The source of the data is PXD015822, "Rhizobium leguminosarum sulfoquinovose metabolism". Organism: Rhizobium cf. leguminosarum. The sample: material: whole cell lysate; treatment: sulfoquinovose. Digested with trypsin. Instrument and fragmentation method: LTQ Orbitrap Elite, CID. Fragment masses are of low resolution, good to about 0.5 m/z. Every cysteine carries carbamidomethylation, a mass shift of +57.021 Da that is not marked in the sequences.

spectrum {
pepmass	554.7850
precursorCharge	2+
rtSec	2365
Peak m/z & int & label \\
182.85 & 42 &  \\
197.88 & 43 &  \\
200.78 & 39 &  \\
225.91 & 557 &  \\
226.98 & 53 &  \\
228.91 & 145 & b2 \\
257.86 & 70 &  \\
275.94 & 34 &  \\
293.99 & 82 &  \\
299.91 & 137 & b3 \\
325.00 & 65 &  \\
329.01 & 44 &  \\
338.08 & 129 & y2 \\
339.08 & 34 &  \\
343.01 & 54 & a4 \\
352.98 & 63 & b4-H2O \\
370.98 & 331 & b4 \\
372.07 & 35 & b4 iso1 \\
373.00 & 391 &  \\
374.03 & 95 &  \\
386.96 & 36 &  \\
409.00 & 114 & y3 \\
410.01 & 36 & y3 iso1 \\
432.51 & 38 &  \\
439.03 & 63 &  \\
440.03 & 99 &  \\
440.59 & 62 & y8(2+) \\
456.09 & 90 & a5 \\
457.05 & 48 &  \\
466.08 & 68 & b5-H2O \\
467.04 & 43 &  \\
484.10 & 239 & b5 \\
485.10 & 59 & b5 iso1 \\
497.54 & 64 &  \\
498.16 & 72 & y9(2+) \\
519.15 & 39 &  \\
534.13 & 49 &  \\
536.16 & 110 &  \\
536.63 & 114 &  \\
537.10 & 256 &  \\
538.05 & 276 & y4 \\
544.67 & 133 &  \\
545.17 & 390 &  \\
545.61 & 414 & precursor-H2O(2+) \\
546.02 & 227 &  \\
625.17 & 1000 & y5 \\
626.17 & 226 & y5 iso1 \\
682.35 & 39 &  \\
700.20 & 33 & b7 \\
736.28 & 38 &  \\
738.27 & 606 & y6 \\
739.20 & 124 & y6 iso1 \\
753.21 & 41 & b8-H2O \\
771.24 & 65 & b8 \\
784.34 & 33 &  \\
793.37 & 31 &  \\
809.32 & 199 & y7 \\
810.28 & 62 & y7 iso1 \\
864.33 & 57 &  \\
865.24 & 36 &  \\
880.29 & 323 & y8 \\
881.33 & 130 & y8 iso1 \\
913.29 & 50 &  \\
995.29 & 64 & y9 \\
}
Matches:
* IDAALSEAYR - 99%
Modifications: none | Calculated monoisotopic mass: 1107.5560 Da | Explained intensity: 59% | Backbone bonds with an ion: 8 of 9 | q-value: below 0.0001 | Observed mass: 1107.555 Da | Order not fixed by the main ion series: Y9-R10